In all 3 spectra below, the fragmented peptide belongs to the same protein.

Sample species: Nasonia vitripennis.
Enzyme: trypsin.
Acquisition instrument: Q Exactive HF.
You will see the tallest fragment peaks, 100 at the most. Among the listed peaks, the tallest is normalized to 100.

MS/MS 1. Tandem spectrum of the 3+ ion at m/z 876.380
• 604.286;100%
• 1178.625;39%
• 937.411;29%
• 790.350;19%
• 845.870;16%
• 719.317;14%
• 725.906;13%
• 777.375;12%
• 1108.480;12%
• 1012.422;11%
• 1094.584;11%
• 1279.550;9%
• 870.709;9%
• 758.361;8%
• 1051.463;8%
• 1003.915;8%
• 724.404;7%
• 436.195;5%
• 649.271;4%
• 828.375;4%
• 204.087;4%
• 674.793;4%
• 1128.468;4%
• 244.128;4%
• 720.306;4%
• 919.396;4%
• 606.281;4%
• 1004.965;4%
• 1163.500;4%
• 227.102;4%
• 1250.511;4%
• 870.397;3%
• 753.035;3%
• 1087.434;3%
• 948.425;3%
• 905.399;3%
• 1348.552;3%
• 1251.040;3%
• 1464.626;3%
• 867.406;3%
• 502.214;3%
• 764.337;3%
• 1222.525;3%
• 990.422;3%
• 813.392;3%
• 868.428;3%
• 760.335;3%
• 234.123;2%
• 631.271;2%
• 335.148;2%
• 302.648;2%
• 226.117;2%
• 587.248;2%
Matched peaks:
335.15 y2 +C[Carbamidomethyl]R
436.20 y3 +T
604.29 y5 +PA
302.65 y5++
719.32 y6 +D
790.35 y7 +A
1051.46 y9 +NF
1108.48 y10 +G
1222.53 y11 +N
1279.55 y12 +G
1464.63 y14 +GQ
244.13 b2 +KD
502.21 b4 +EE
777.38 b6 +FK
937.41 b7 +C[Carbamidomethyl]
1163.50 b9 +PE
674.79 b11++ +GQ
760.34 b13++ +GN
845.87 b15++ +GN
919.40 b16++ +F
1012.42 b18++ +AD
226.12 b2-H2O
227.10 b2-NH3
631.27 b5-H2O
1003.92 b18-NH3++
870.71 parent-NH3+++
Call: KDEEFKC[Carbamidomethyl]PEGQGNGNFADPATC[Carbamidomethyl]R, probability 0.99

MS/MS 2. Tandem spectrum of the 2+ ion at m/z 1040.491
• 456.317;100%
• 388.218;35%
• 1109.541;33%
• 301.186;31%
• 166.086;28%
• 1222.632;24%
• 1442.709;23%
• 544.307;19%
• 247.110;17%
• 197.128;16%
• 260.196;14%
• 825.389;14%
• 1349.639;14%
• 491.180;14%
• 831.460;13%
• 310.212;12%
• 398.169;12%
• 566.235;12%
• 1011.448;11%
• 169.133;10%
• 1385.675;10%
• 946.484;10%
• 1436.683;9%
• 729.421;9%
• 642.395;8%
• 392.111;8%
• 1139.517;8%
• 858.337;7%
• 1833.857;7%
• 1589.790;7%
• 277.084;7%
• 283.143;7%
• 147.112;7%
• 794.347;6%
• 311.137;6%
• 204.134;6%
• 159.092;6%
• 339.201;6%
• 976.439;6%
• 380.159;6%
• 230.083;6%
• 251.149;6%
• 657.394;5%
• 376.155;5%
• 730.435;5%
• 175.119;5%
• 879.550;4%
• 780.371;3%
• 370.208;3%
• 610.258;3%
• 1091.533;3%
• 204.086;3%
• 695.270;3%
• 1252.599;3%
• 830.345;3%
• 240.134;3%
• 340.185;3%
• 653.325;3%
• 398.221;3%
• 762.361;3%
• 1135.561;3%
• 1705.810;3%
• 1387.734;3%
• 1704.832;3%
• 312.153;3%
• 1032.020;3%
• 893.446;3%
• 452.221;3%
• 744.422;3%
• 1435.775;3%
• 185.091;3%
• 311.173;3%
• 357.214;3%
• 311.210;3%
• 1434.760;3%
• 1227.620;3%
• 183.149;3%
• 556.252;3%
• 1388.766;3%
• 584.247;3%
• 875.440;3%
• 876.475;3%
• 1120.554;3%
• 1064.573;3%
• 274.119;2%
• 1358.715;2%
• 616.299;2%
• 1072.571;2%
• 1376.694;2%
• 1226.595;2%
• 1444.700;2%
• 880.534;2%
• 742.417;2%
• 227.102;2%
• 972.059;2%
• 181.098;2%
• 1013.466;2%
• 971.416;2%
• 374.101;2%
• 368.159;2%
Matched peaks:
147.11 y1 +K
204.13 y2 +G
301.19 y3 +P
388.22 y4 +S
544.31 y6 +GV
657.39 y7 +I
744.42 y8 +S
831.46 y9 +S
946.48 y10 +D
1109.54 y11 +Y
1222.63 y12 +I
1385.68 y13 +Y
1442.71 y14 +G
1589.79 y15 +F
1704.83 y16 +D
1833.86 y17 +E
247.11 b2 +VM[Oxidation]
376.16 b3 +E
491.18 b4 +D
695.27 b6 +FG
858.34 b7 +Y
971.42 b8 +I
370.21 y4-H2O
1091.53 y11-H2O
312.15 b3-CH4SO
357.21 SIGV internal
368.16 FGY internal
374.10 M[Oxidation]ED-H2O internal
392.11 M[Oxidation]ED internal
Call: VM[Oxidation]EDFGYIYDSSIGVSPGK, probability 0.90

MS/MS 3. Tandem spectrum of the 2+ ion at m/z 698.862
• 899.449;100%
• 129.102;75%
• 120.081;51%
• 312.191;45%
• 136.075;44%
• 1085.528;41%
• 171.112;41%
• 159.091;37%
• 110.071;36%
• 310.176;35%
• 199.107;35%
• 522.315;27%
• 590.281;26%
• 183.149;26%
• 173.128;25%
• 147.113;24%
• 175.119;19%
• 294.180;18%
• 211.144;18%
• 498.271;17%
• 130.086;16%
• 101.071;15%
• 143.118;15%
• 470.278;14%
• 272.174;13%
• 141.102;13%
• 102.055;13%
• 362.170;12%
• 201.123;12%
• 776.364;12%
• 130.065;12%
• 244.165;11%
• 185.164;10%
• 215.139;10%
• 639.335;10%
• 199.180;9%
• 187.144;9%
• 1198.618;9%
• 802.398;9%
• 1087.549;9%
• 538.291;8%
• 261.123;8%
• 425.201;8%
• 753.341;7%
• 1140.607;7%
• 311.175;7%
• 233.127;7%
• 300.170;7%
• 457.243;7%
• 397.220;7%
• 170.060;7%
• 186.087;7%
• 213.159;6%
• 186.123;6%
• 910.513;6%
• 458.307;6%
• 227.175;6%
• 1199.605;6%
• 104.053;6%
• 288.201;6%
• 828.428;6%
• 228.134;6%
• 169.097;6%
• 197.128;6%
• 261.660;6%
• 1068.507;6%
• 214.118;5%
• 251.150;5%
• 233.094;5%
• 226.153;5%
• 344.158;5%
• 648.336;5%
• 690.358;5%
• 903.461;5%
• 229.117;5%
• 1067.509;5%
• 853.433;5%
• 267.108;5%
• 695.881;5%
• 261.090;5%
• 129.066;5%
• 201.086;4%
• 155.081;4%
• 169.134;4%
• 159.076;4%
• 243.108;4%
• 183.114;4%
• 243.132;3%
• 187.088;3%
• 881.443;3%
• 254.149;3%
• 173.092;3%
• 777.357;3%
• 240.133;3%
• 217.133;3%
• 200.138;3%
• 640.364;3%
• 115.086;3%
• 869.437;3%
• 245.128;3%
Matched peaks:
147.11 y1 +K
310.18 y2 +Y
425.20 y3 +D
538.29 y4 +L
639.34 y5 +T
802.40 y6 +Y
899.45 y7 +P
1085.53 y8 +W
1198.62 y9 +I
648.34 y10++ +P
199.11 b2 +TP
312.19 b3 +I
498.27 b4 +W
1087.55 b9
129.10 y1-H2O
130.09 y1-NH3
881.44 y7-H2O
1067.51 y8-H2O
1068.51 y8-NH3
294.18 b3-H2O
171.11 a2
470.28 a4
183.15 PI-CO internal
187.14 TL-CO internal
197.13 TL-H2O internal
201.12 LD-CO internal
211.14 PI internal
215.14 TL internal
229.12 LD internal
233.13 PY-CO internal
261.12 PY internal
272.17 IW-CO internal
300.17 IW internal
344.16 PYT-H2O internal
362.17 PYT internal
397.22 PIW internal
590.28 PYTLD internal
753.34 PYTLDY internal
136.08 imm(Y)
159.09 imm(W)
Call: TPIWPYTLDYK, probability 0.99

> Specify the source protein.
Chitin-binding type-2 domain-containing protein (100123586, A0A7M7G9E5).

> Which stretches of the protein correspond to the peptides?
KDEEFKCPEGQGNGNFADPATCR (35-57), VMEDFGYIYDSSIGVSPGK (263-281), TPIWPYTLDYK (282-292).

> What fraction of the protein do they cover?
The sequence coverage is 53 of 489 residues, equal to 11%.